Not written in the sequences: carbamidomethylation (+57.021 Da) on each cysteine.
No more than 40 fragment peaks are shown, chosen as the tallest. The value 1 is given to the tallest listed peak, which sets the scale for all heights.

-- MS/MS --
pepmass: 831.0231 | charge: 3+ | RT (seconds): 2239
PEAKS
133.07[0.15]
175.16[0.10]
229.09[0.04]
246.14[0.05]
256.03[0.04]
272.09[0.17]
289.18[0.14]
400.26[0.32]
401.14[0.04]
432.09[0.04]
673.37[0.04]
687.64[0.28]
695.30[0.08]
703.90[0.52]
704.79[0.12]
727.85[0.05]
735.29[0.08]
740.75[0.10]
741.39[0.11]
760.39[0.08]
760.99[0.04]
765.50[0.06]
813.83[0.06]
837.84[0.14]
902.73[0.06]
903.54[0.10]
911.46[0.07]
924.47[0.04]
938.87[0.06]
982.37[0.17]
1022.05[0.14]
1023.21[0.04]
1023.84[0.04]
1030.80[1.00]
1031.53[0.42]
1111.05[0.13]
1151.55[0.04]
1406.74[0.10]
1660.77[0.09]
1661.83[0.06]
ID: (+43.01)-DICPSAMGYHNQGHDSYDPKR, 0.35; or other, 0.65
Measured neutral mass: 2490.047 Da
Peak annotations: 175.16: y1 | 272.09: b2 | 400.26: y3 | 401.14: y3 M+1 | 432.09: b3 | 687.64: y18³⁺ | 740.75: y19³⁺ | 765.50: y6 | 837.84: y14²⁺ | 902.73: y15²⁺ | 938.87: y16²⁺ | 982.37: y17²⁺ | 1030.80: y18²⁺

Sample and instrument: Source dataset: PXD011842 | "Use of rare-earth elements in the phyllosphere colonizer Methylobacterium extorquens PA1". The specimen is from Methylorubrum extorquens PA1. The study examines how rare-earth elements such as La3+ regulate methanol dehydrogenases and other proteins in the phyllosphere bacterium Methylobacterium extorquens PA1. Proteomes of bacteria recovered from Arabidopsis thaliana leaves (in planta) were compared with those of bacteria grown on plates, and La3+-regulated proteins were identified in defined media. Experimental condition: strain: PA1; material: bacterial cells. Proteins were cut into peptides with trypsin. Instrument and fragmentation method: Orbitrap Fusion, HCD. Fragment m/z values are accurate only to about 0.5.